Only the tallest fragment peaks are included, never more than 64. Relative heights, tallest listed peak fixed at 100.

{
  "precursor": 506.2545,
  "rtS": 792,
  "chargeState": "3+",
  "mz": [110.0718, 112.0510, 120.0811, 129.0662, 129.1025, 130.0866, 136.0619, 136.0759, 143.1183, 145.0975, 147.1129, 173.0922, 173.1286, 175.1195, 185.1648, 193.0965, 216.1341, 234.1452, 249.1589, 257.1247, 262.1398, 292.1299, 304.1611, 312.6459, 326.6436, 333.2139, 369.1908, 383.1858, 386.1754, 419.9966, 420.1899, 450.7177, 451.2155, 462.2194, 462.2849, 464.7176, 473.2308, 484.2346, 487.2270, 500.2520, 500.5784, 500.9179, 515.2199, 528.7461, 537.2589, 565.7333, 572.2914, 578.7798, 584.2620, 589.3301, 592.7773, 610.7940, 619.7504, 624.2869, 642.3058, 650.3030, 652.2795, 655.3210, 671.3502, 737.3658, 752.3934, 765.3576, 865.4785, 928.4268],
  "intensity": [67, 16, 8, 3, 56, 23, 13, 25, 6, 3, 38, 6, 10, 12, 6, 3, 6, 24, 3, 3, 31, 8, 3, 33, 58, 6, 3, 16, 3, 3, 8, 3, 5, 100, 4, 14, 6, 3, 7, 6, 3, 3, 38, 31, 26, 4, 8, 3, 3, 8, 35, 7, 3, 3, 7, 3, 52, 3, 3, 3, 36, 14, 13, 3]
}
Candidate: RDNEHIYQQVSK
Est. probability: 99%
Mods: none | Theoretical neutral mass: 1515.7430 Da | Mass error: -0.9 ppm | Matched intensity: 64% | Bond coverage: 9 of 11 | Protein match: Transcription-repair-coupling factor (mfd, A0A6L9JII1) | Residues: 239-250 | Taxon: Photorhabdus laumondii | Order not fixed by the main ion series: R1-N3
Peak identities: 110.07 [Imm-H]; 129.10 [y1-H2O]; 130.09 [y1-NH3]; 136.08 [Imm-Y]; 147.11 [y1]; 216.13 [y2-H2O]; 234.15 [y2]; 257.12 [int QQ]; 292.13 [int YQ]; 326.64 [b5 2+]; 333.21 [y3]; 383.19 [b6 2+]; 386.18 [b3]; 420.19 [int YQQ]; 464.72 [b7 2+]; 487.23 [a4]; 500.25 [p-H2O 3+]; 500.58 [p-NH3 3+]; 500.92 [p-NH3 3+ isotope]; 515.22 [b4]; 528.75 [b8 2+]; 584.26 [b9-NH3 2+]; 589.33 [y5]; 592.78 [b9 2+]; 624.29 [a5]; 642.31 [b10 2+]; 652.28 [b5]; 737.37 [a6]; 752.39 [y6]; 765.36 [b6]; 865.48 [y7]; 928.43 [b7]

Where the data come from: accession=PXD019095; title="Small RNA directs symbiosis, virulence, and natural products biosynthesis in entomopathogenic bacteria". Sampled organism(s): Photorhabdus laumondii. Digestion protease: trypsin. The measurements were made on Q Exactive.